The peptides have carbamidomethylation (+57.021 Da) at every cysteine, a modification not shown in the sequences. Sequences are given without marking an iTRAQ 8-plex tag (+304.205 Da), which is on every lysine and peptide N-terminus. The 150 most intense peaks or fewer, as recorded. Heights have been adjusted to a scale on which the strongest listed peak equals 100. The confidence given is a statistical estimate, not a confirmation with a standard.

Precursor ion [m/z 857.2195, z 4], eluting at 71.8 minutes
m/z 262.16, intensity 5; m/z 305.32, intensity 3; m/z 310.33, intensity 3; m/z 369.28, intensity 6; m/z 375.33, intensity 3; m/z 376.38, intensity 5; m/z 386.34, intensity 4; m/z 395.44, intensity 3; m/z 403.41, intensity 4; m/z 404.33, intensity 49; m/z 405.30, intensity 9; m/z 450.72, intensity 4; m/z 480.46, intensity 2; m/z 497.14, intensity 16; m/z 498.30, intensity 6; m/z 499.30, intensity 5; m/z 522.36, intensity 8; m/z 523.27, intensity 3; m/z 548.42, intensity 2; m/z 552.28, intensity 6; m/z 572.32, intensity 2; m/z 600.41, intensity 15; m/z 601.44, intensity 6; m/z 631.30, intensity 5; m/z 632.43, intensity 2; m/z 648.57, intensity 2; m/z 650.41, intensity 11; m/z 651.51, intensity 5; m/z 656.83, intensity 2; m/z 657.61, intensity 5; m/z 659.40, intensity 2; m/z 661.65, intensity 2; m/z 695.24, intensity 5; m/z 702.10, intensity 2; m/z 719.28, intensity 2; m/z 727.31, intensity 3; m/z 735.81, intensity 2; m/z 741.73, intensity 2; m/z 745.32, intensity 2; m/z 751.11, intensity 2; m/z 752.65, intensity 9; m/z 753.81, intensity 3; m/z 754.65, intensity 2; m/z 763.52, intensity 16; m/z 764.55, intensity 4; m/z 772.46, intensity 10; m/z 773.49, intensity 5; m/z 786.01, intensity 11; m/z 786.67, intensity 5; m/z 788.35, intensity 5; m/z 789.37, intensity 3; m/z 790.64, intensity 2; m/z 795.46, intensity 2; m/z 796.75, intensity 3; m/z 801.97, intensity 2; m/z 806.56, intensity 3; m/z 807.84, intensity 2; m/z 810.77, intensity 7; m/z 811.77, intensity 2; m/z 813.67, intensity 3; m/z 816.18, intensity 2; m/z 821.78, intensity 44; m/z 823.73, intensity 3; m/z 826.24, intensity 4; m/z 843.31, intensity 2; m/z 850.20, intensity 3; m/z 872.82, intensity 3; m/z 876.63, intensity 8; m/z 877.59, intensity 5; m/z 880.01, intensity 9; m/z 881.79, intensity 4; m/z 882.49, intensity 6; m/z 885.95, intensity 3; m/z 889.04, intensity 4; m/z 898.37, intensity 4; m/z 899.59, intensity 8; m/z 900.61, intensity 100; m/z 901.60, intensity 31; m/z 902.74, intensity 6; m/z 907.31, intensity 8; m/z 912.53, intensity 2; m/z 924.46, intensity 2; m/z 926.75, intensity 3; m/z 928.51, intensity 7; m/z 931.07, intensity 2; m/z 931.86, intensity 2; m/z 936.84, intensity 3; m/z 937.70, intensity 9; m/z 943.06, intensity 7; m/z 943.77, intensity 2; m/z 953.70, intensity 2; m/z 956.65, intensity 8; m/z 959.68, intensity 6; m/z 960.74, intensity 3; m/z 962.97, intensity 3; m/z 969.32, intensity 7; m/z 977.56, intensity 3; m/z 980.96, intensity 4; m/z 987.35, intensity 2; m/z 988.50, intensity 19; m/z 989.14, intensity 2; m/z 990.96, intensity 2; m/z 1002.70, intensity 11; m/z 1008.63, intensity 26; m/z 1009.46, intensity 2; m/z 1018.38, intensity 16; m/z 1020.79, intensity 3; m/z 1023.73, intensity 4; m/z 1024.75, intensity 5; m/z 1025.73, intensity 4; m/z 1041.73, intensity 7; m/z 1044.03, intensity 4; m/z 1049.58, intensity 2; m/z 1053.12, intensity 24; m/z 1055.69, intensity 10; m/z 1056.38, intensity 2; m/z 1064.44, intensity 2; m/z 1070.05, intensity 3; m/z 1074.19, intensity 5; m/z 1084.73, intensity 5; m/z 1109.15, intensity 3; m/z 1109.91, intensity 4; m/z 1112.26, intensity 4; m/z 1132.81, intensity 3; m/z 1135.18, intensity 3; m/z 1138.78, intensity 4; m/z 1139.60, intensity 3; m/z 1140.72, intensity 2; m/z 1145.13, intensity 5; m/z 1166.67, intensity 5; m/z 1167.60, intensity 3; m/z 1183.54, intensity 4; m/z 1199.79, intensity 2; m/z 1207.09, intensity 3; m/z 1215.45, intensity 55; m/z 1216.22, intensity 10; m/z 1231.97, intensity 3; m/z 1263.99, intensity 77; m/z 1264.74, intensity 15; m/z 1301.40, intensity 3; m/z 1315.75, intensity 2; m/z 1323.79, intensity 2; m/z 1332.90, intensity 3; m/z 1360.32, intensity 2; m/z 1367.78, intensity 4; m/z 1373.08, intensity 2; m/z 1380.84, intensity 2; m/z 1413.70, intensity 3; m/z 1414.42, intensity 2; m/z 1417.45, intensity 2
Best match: VPVGDQPPDIEYQIKDM[+15.9949]ILQFISR
Confidence: very strong, 99%
Chemical formula: C141[13C]14H249N37[15N]2O45S; Calculated mass: 3424.8526 Da; Mass error: -1.1 ppm; Intensity explained: 47%; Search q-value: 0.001; From protein: Dynamin-2 (Dnm2, P39052); Residues: 143-166; Measured neutral mass: 3424.849 Da
Annotated peaks:
y2: 262.16
y3: 375.33
y4: 522.36
y5: 650.41
y6: 763.52
y7: 876.63
y10++: 786.01
y13++: 988.50
y17++: 1215.45
y18++: 1263.99
y23+++: 1008.63
b1: 404.33
b3: 600.41
b5: 772.46
b6: 900.61
b6-H2O: 882.49
a1: 376.38
b1 13C: 405.30
y4 13C: 523.27
b3 13C: 601.44
y5 13C: 651.51
y6 13C: 764.55
b5 13C: 773.49
y7 13C: 877.59
b6 13C: 901.60

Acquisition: The biological source of the sample is Rattus rattus. Experimental condition: material: INS-1E insulinoma cells; strain: INS-1E. enzyme=trypsin. Fragmentation was carried out by CID, with LTQ Orbitrap Velos as the instrument. MS2 resolution: low (0.5 m/z tolerance).